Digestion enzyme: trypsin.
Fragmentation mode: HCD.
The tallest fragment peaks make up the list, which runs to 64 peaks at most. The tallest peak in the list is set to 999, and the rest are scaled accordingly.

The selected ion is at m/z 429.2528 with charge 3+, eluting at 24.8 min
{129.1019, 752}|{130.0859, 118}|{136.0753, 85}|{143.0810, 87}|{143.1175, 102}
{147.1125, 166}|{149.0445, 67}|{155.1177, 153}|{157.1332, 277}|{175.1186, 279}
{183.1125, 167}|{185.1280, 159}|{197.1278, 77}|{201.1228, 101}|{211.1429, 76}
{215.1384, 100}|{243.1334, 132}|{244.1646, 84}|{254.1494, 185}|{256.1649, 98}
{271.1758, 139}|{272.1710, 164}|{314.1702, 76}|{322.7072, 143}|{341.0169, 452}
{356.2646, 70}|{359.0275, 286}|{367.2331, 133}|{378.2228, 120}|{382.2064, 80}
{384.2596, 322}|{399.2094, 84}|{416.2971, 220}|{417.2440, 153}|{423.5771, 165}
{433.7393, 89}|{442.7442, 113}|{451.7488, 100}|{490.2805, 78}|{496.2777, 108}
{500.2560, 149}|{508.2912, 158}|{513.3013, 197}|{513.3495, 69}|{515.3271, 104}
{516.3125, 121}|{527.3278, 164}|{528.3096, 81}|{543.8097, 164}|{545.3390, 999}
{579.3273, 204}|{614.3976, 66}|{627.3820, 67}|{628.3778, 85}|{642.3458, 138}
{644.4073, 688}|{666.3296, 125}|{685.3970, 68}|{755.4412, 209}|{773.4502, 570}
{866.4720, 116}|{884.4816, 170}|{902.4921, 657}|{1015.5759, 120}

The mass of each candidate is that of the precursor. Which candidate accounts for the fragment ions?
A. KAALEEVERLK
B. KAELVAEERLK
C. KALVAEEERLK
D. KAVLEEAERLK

A
Matched b and y ions by option: 16 for A, 6 for B, 5 for C and 6 for D.

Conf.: secure, 99%
Annotated peaks:
129.1019  y1-H2O
130.0859  y1-NH3
143.0810  int AA
147.1125  y1
157.1332  int AL-CO
183.1125  b2-NH3
185.1280  int AL
215.1384  int LE-CO
243.1334  int LE
254.1494  b3-NH3
256.1649  int AAL
271.1758  b3
314.1702  int ALE
322.7072  y5++
356.2646  a4
367.2331  b4-NH3
378.2228  y6-H2O++
384.2596  b4
416.2971  y3
423.5771  precursor-NH3+++
442.7442  y7-H2O++
451.7488  y7++
496.2777  b5-NH3
508.2912  y8++
513.3013  b5
527.3278  y4-H2O
528.3096  y4-NH3
543.8097  y9++
545.3390  y4
579.3273  y10++
627.3820  y5-NH3
642.3458  b6
644.4073  y5
755.4412  y6-H2O
773.4502  y6
884.4816  y7-H2O
902.4921  y7
1015.5759  y8